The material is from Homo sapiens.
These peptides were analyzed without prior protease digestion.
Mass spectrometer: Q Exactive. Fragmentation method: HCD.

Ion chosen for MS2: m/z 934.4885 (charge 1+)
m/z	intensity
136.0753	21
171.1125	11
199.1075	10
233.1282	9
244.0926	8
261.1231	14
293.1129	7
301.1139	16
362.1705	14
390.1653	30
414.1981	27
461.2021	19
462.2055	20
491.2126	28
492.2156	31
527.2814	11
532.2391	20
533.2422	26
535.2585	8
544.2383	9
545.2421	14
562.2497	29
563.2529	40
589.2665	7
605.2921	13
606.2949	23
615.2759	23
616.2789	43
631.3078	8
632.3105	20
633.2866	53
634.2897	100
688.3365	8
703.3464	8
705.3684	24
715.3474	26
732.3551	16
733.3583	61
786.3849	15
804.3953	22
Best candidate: TPYEAAVAL
Match confidence: 0.99
Close rivals: -
Modifications: none; Elemental formula: C43H67N9O14; Calculated mass: 933.4807 Da; Mass error: +0.5 ppm; Explained intensity: 34%; Bond coverage: 6 of 8; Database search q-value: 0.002; Taxon: Homo sapiens; Precursor neutral mass: 933.481 Da
Peak identities: {"immonium Y": 136.08, "a2": 171.11, "b2": 199.11, "b3": 362.17, "int. PYE": 390.17, "int. PYEA": 461.20, "b4": 491.21, "int. PYEAA": 532.24, "b5-H2O": 544.24, "b5": 562.25, "a6": 605.29, "b6-H2O": 615.28, "int. PYEAAV": 631.31, "b6": 633.29, "b7": 732.36}